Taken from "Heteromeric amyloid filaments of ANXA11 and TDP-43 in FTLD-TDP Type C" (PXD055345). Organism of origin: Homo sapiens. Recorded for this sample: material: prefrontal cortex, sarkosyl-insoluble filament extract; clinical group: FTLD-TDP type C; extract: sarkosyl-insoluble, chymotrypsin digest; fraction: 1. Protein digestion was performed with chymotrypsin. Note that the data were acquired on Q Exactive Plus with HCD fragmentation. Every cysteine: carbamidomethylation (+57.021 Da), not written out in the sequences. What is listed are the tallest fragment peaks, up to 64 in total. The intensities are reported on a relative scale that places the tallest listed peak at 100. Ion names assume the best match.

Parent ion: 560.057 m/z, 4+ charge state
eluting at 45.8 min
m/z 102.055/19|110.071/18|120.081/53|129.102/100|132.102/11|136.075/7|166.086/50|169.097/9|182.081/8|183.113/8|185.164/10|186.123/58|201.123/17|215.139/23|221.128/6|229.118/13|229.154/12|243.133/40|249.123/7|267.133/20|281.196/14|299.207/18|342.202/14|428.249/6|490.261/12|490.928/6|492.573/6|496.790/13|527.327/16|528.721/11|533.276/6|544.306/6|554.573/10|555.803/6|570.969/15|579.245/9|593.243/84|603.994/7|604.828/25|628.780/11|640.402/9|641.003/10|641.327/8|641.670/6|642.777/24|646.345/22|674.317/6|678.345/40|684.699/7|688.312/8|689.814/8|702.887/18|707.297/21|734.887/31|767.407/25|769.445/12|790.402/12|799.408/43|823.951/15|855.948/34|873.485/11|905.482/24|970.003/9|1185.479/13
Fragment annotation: 166.086 is y1 +F, 496.790 is y9++, 604.828 is y11++ +TD, 678.345 is y12++ +M[Oxidation], 734.887 is y13++ +I, 490.261 is y13+++, 799.408 is y14++ +E, 533.276 is y14+++, 855.948 is y15++ +I, 570.969 is y15+++, 905.482 is y16++ +V, 603.994 is y16+++, 970.003 is y17++ +E, 684.699 is y18+++ +I, 186.123 is b2 +GK, 299.207 is b3 +I, 428.249 is b4 +E, 640.402 is b6 +VI, 769.445 is b7 +E, 646.345 is y12-CH4SO++, 702.887 is y13-CH4SO++, 767.407 is y14-CH4SO++, 790.402 is y14-H2O++, 823.951 is y15-CH4SO++, 873.485 is y16-CH4SO++, 169.097 is b2-NH3, 281.196 is b3-H2O, 555.803 is p-NH3++++, 201.123 is int(EV-CO), 215.139 is int(IE-CO), 229.118 is int(EV), 243.133 is int(IE), 342.202 is int(IEV), 102.055 is imm E, 120.081 is imm F
Call: GKIEVIEIM[Oxidation]TDRGSGKKRGF (99%)
PTMs: oxidation on M9 | Elemental formula: C96H165N29O30S | Calculated monoisotopic mass: 2236.1998 Da | Explained intensity: 61% | Bond coverage: 10 of 19 | Order not shown by the fragments: G1-K2, T10-D11, R12-G19